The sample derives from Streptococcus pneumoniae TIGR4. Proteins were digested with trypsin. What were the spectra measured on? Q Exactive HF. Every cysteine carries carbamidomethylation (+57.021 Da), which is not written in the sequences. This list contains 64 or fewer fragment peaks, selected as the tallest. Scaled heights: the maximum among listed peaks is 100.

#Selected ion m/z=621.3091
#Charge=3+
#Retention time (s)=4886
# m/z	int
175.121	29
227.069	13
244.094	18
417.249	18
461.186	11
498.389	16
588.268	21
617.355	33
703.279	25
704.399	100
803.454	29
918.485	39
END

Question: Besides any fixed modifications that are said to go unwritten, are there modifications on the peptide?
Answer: Yes. Reportable: oxidation on M2.

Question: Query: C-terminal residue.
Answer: Arginine [R].

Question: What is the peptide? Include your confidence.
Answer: GM[Oxidation]HFVDLQDVSSLLER (firm, 99%)

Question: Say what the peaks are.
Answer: y6 = 704.399, y8 = 918.485, y5 = 617.355, y7 = 803.454, y1 = 175.121, b6 = 703.279, b5 = 588.268, y3 = 417.249, int QD = 244.094

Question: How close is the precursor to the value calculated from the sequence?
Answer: Calculated m/z: 621.3086; error: +0.8 ppm.

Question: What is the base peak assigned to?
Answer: m/z 704.399 is identified as y6, representing the last 6 residues (SSLLER), charge 1+.